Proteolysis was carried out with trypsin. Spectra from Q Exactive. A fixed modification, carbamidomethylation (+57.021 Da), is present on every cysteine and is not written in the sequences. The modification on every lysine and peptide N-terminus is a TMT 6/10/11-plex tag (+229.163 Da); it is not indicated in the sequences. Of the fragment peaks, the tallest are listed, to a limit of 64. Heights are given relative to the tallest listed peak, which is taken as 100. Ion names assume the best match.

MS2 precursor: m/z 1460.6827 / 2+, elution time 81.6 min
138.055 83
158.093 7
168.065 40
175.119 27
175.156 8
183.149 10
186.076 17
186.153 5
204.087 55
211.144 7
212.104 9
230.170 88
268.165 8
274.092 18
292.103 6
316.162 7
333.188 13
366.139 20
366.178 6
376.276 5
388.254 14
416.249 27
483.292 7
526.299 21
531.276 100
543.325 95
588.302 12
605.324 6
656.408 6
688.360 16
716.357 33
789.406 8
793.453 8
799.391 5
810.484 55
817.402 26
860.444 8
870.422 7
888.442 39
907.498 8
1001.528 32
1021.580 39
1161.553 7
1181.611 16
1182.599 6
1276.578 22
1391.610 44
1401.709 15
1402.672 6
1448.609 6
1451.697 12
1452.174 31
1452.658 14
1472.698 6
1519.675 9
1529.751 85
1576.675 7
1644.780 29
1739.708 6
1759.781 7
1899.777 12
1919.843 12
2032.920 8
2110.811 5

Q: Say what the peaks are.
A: 531.28 [b2], 543.33 [y5], 230.17 [cleaved tag], 1529.75 [y15], 810.48 [y8], 1391.61 [b10], 888.44 [b6], 1021.58 [y10], 716.36 [b4], 1001.53 [b7], 1452.17 [precursor-NH3^2+], 1644.78 [y16], 175.12 [y1], 416.25 [b1], 817.40 [b5], 1276.58 [b9], 526.30 [y5-NH3], 1181.61 [y11], 688.36 [a4], 388.25 [a1], 333.19 [y3], 1919.84 [y18], 1899.78 [b15], 588.30 [b3], 183.15 [internal IP-CO], 1519.68 [b12], 212.10 [internal PN], 860.44 [a6], 268.17 [internal PGI], 907.50 [y9-NH3], 2032.92 [y19], 789.41 [a5], 793.45 [y8-NH3], 316.16 [y3-NH3], 158.09 [y1-NH3], 211.14 [internal IP], 1161.55 [b8], 656.41 [y6], 366.18 [internal PNPG], 799.39 [b5-H2O]

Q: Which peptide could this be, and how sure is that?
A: WDGQTAICDDGAGYCPNPGIPIGTR
Estimated confidence: confident

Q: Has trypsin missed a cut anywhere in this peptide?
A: No.

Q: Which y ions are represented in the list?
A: y1, y3, y5, y6, y8, y10, y11, y15, y16, y18 and y19.

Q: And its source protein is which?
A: Complement factor B (CFB, A0A8C0RS56), residues 181 to 205.